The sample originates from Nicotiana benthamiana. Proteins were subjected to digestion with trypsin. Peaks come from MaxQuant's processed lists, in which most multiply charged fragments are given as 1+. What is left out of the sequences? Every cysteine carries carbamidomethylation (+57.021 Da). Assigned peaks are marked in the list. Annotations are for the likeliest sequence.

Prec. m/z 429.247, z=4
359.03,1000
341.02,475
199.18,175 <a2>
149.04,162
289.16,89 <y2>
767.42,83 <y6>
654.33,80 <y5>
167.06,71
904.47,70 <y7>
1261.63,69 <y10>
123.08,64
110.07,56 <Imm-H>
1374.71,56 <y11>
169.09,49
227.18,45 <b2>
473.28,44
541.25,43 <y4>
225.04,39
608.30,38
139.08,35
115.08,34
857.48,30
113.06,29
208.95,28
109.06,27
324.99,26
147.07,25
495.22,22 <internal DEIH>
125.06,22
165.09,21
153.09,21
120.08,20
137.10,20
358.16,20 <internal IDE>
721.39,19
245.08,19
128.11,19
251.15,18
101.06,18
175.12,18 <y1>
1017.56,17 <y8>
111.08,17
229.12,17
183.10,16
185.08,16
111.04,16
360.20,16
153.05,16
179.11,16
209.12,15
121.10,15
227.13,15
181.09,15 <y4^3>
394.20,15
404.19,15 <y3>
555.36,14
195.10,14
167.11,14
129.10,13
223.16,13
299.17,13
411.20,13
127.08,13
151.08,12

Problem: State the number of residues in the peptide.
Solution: The peptide has 14 residues.

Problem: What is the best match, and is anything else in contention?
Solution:
1. LLIIDEIHLLHDNR	high, 99%

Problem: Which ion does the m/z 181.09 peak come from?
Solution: At m/z 181.09: y4^3, corresponding to the last 4 residues (HDNR), charge 3+.

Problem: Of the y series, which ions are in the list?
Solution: y1, y2, y3, y4, y5, y6, y7, y8, y10 and y11.

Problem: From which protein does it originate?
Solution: RNA helicase (LOC104235264, A0A1U7XK12, Nicotiana sylvestris), residues 644 to 657; the same sequence is also encoded elsewhere (other genes: 1).